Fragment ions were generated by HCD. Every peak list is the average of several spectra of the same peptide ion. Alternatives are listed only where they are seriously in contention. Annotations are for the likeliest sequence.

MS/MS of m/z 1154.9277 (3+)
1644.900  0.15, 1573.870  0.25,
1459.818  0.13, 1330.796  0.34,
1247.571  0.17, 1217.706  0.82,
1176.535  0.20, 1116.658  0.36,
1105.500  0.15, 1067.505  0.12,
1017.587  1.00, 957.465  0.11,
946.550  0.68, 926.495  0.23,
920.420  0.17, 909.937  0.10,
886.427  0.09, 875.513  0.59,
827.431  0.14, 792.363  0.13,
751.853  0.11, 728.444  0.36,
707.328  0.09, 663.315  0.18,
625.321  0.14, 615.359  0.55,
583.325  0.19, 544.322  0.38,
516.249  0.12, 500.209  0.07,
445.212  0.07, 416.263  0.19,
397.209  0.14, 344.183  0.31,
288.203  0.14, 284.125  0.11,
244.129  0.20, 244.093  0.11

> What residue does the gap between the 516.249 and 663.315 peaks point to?
They sit 147.066 apart, and that matches phenylalanine (F) (residue mass 147.068).

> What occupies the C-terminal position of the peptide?
Residue: arginine (R).

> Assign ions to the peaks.
y2 +IR = 288.20; y3 +Q = 416.26; y4 +Q = 544.32; y5 +A = 615.36; y6 +L = 728.44; y7 +F = 875.51; y8 +A = 946.55; y9 +A = 1017.59; y10 +V = 1116.66; y11 +T = 1217.71; y12 +I = 1330.80; y13 +E = 1459.82; y14 +N = 1573.87; y15 +A = 1644.90; b4 = 445.21; b5 +A = 516.25; b6 +F = 663.32; b7 +E = 792.36; b8 +Q = 920.42; b10 +GQ = 1105.50; b11 +A = 1176.54; b12 +A = 1247.57; internal NE = 244.09; internal AAT = 244.13; internal EIT = 344.18

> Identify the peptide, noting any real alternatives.
  LAMEAFEQGQAATTALNAANEITVAAFLAQQIR (99%)

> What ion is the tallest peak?
The ion observed at m/z 1017.587 is y9. It represents the last 9 residues (AAFLAQQIR), charge 1+.

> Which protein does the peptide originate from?
1-deoxy-D-xylulose 5-phosphate reductoisomerase (dxr, P45568), residues 320 to 352.